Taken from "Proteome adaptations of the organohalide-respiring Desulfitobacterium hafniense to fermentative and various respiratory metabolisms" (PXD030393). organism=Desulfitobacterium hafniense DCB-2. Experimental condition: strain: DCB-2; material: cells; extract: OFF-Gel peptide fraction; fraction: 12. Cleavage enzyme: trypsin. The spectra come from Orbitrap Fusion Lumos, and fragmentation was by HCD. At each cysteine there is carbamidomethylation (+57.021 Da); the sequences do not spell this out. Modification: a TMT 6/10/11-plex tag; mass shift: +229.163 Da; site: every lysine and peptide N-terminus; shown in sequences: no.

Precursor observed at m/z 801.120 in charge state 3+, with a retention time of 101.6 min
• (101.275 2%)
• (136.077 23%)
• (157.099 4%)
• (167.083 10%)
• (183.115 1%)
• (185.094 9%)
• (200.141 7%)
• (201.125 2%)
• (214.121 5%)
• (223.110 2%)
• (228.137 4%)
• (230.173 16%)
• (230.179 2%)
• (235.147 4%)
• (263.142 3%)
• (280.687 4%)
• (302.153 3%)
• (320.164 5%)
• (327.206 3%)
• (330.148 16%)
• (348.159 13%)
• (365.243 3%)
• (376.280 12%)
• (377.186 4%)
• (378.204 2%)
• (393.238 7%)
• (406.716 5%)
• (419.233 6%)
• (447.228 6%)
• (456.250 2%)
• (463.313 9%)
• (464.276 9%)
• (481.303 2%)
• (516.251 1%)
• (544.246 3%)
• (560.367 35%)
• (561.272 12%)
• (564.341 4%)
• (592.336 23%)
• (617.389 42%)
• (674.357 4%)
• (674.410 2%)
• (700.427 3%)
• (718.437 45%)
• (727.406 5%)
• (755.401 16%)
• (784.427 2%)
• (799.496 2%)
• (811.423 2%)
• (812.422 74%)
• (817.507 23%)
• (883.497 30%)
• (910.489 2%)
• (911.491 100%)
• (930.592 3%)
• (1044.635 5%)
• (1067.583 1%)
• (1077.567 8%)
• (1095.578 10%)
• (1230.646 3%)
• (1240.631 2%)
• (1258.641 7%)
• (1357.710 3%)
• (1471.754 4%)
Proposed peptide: YAQYGVPSYVNIVTGPSK
Conf.: 0.99
Chemical formula: C106[13C]8H175N23[15N]2O31; Calculated mass: 2400.3095 Da; Share of listed intensity explained: 95%; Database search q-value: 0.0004; Protein match: 4Fe-4S ferredoxin-type domain-containing protein (Dhaf_2910, B8FYL0); Residues: 257-274; Protein's organism: Desulfitobacterium hafniense; Residues whose order the peaks leave open: P7-S8
Fragment assignments: 136.08 -> imm Y | 157.10 -> GV internal | 167.08 -> PS-H2O internal | 183.12 -> VT-H2O internal | 185.09 -> PS internal | 200.14 -> NI-CO internal | 201.13 -> VT internal | 214.12 -> VN internal | 228.14 -> NI internal | 230.17 -> tag ion | 235.15 -> YV-CO internal | 263.14 -> YV internal | 280.69 -> y3++ | 320.16 -> YGV internal | 327.21 -> VNI internal | 330.15 -> PSY-H2O internal | 348.16 -> PSY internal | 365.24 -> a1 | 376.28 -> y1 | 377.19 -> YVN internal | 393.24 -> b1 | 447.23 -> VPSY internal | 463.31 -> y2 | 464.28 -> b2 | 560.37 -> y3 | 561.27 -> PSYVN internal | 564.34 -> a3 | 592.34 -> b3 | 617.39 -> y4 | 674.36 -> PSYVNI internal | 700.43 -> y5-H2O | 718.44 -> y5 | 727.41 -> a4 | 755.40 -> b4 | 784.43 -> a5 | 799.50 -> y6-H2O | 812.42 -> b5 | 817.51 -> y6 | 883.50 -> a6 | 911.49 -> b6 | 930.59 -> y7 | 1044.64 -> y8 | 1067.58 -> a8 | 1077.57 -> b8-H2O | 1095.58 -> b8 | 1230.65 -> a9 | 1240.63 -> b9-H2O | 1258.64 -> b9 | 1357.71 -> b10 | 1471.75 -> b11